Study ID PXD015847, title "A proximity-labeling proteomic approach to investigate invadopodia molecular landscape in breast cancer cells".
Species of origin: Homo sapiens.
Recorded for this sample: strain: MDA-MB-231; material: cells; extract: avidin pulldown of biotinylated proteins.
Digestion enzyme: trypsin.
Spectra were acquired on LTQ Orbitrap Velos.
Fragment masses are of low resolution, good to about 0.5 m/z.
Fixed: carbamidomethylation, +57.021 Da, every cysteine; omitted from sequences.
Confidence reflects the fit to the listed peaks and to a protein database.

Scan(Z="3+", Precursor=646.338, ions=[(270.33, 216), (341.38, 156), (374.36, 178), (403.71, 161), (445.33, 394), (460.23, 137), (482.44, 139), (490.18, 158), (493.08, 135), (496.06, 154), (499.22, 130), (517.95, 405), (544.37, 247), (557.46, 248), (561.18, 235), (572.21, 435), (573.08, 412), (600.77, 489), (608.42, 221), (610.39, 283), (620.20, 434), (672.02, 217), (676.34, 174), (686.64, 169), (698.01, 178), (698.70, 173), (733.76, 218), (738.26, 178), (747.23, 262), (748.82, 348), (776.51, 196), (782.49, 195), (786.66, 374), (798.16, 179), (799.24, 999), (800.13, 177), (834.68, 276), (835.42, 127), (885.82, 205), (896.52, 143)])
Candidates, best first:
1) (ac)-NLATAYDNFVELVANLK [more likely than not, 75%]
Neutral mass: 1935.992 Da
Fragment assignments:
- 270.33: b2
- 341.38: b3
- 374.36: y3
- 445.33: y4
- 517.95: b9-H2O++
- 544.37: y5
- 676.34: b6
- 747.23: b13++
- 748.82: y13++
- 782.49: b14++
- 786.66: y7
- 799.24: y14++
- 834.68: y15++
- 885.82: y8